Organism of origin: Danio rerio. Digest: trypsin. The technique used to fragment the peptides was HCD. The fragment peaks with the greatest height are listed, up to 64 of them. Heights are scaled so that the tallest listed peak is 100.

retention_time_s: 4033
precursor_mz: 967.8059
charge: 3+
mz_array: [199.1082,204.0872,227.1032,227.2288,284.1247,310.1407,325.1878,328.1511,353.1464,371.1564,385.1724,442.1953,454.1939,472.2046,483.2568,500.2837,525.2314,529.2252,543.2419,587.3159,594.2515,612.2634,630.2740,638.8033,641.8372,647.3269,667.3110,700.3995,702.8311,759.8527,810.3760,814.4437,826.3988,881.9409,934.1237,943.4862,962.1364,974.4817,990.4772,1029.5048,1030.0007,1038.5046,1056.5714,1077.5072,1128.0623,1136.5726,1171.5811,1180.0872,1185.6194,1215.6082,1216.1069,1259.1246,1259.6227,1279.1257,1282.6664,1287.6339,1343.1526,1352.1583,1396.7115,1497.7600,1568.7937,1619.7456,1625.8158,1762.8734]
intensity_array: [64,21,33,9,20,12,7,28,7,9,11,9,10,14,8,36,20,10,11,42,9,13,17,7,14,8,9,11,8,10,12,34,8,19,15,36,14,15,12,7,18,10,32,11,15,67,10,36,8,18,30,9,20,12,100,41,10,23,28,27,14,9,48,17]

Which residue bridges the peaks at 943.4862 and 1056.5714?
Observed 113.0852, residue mass 113.0841, matched to leucine or isoleucine (L/I).

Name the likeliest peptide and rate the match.
TPEGSASPVQGQHGATNPELENLSPLDR
Conf.: very high, 99%
Next best: none in contention

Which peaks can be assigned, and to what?
1282.6664: y11, 1136.5726: y21(2+), 199.1082: b2, 1625.8158: y15, 587.3159: y5, 1287.6339: y25(2+), 500.2837: y4, 943.4862: y8, 1180.0872: y22(2+), 814.4437: y7, 227.1032: int(PE), 1056.5714: y9, 1216.1069: y23(2+) M+1, 328.1511: b3, 1396.7115: y12, 1497.7600: y13, 1352.1583: y26(2+), 284.1247: int(PEG), 525.2314: b6-H2O, 1259.6227: y24(2+) M+1, 881.9409: y16(2+), 1215.6082: y23(2+), 1030.0007: y19-NH3(2+), 1762.8734: y16, 630.2740: b7, 974.4817: y18(2+), 1128.0623: y21-NH3(2+), 934.1237: y27(3+), 472.2046: b5, 962.1364: prec-NH3(3+), 1568.7937: y14, 641.8372: y11(2+), 612.2634: b7-H2O, 1279.1257: y25-NH3(2+), 810.3760: b17(2+), 310.1407: b3-H2O, 385.1724: b4, 700.3995: y6, 543.2419: b6, 1171.5811: y22-NH3(2+), 529.2252: int(PEGSAS), 454.1939: b5-H2O, 1038.5046: y19(2+), 1343.1526: y26-H2O(2+), 371.1564: int(PEGS), 1259.1246: y24(2+), 667.3110: b14(2+), 442.1953: int(TNPE), 1619.7456: b17, 1185.6194: y10, 702.8311: b15(2+), 826.3988: b9, 483.2568: y4-NH3, 647.3269: int(PVQGQH), 1029.5048: y19-H2O(2+), 325.1878: int(PVQ), 638.8033: b13(2+)